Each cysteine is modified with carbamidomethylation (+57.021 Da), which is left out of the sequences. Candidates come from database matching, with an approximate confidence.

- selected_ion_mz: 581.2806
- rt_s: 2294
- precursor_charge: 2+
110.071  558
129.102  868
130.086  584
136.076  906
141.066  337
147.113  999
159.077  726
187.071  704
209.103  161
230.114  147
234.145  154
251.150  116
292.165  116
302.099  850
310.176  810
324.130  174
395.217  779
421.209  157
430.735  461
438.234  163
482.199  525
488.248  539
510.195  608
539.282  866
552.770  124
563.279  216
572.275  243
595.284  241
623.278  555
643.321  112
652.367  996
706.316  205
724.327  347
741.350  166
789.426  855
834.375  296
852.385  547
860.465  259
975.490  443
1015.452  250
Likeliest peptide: GEDAHLTQYK [99%]
Modified residues: none | Monoisotopic mass: 1160.5462 Da | Matched intensity: 95% | Backbone bonds with an ion: 9 of 9 | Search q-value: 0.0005 | Source protein: Keratin, type I cytoskeletal 17 (KRT17, Q04695) | Precursor neutral mass: 1160.547 Da | Peptide ends: one end was not made by the enzyme | Order not fixed by the main ion series: none
Peak identities: 110.071 = imm H | 129.102 = y1-H2O | 130.086 = y1-NH3 | 136.076 = imm Y | 147.113 = y1 | 159.077 = a2 | 187.071 = b2 | 209.103 = internal AH | 230.114 = internal TQ | 251.150 = internal HL | 292.165 = y2-H2O | 302.099 = b3 | 310.176 = y2 | 324.130 = internal DAH | 395.217 = y6++ | 421.209 = y3-NH3 | 430.735 = y7++ | 438.234 = y3 | 482.199 = a5 | 488.248 = y8++ | 510.195 = b5 | 539.282 = y4 | 552.770 = y9++ | 572.275 = precursor-H2O++ | 595.284 = a6 | 623.278 = b6 | 652.367 = y5 | 706.316 = b7-H2O | 724.327 = b7 | 789.426 = y6 | 834.375 = b8-H2O | 852.385 = b8 | 860.465 = y7 | 975.490 = y8 | 1015.452 = b9

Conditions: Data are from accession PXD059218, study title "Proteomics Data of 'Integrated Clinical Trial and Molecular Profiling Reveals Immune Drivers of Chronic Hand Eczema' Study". Sample organism: Homo sapiens. Recorded for this sample: material: skin. The protease here was trypsin. Fragmentation was carried out by HCD, with Orbitrap Exploris 480 as the instrument.